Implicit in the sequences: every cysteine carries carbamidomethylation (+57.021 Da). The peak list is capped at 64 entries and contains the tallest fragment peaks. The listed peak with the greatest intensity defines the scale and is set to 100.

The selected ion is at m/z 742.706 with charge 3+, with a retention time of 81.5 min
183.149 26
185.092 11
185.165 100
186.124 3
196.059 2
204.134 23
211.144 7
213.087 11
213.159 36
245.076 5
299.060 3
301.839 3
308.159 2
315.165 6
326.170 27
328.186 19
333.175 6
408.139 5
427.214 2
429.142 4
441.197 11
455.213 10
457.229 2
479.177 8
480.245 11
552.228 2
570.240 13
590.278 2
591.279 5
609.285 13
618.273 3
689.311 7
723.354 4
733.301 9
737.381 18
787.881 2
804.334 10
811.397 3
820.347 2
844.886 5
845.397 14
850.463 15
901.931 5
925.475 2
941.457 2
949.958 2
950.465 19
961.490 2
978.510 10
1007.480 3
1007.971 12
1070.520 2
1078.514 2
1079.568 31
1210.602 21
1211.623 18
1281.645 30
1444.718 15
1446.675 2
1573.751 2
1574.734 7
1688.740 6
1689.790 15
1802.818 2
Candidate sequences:
1) LVDPIDEYAMTQLKEFEGK (confidence 0.99)
Molecular formula: C100H156N22O33S
Intensity explained: 75%
From protein: Histidine kinase/HSP90-like ATPase domain-containing protein (SMACR_04445, A0A8S8ZWW4)
Protein positions: 500-518
Organism: Sordaria macrospora
Observed mass: 2225.096 Da
Termini: one end was not made by the enzyme
Explained peaks: 183.149 internal-PI-CO | 185.092 internal-DP-CO | 185.165 a2 | 186.124 y2-H2O | 204.134 y2 | 211.144 internal-PI | 213.087 internal-DP | 213.159 b2 | 245.076 internal-DE | 315.165 y3-H2O | 326.170 internal-DPI | 328.186 b3 | 333.175 y3 | 408.139 internal-DEY | 441.197 internal-DPID | 455.213 internal-PIDE | 479.177 internal-DEYA | 480.245 y4 | 591.279 y5-H2O | 609.285 y5 | 618.273 internal-PIDEY | 689.311 internal-PIDEYA | 737.381 y6 | 844.886 y14++ | 850.463 y7 | 941.457 y16-NH3++ | 949.958 y16++ | 961.490 y8-NH3 | 978.510 y8 | 1007.480 y17++ | 1079.568 y9 | 1210.602 y10 | 1281.645 y11 | 1444.718 y12 | 1573.751 y13

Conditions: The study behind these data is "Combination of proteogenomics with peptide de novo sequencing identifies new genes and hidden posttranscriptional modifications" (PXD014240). The sample under study is from Sordaria macrospora. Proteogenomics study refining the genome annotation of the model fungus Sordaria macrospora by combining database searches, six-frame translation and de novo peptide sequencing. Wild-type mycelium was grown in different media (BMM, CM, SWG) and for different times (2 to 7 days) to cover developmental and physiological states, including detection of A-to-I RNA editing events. Experimental condition: strain: R19027 (wild type); genotype: wild type; genome: PRJNA391581; material: mycelium; time: 7 days; medium: BMM liquid medium; method: trypsin digestion, pH 8. Proteolysis was carried out with trypsin.